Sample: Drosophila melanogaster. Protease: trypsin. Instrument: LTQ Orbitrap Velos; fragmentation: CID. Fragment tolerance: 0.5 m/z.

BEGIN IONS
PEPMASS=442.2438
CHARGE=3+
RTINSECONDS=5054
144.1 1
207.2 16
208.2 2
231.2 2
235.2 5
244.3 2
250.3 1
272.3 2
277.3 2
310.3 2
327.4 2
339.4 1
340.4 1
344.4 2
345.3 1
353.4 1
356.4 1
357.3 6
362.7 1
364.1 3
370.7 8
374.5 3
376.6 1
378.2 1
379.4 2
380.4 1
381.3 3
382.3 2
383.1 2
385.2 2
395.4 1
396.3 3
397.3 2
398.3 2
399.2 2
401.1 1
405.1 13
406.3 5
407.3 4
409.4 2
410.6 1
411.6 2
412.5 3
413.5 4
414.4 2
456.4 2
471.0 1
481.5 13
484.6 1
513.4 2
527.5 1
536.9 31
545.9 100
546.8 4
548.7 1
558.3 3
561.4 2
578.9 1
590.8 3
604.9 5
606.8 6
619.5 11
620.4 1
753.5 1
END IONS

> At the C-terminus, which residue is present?
The residue is lysine (K).

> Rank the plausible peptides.
SFEVDKYVLPK
Confidence in the match: 99%

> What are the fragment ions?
[(207.2, "a2"), (235.2, "b2"), (244.3, "y2"), (357.3, "y3"), (374.5, "y6++"), (456.4, "y4"), (481.5, "y8++"), (536.9, "y9-H2O++"), (545.9, "y9++"), (619.5, "y5 or y10++")]

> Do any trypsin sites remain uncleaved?
1 missed, following K6.

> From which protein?
CD109 antigen (Tep2, Q9NFV7), residues 206 to 216; it is shared, with other genes numbering 1.

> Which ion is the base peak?
The signal at m/z 545.9 corresponds to y9++, namely the last 9 residues (EVDKYVLPK), charge 2+.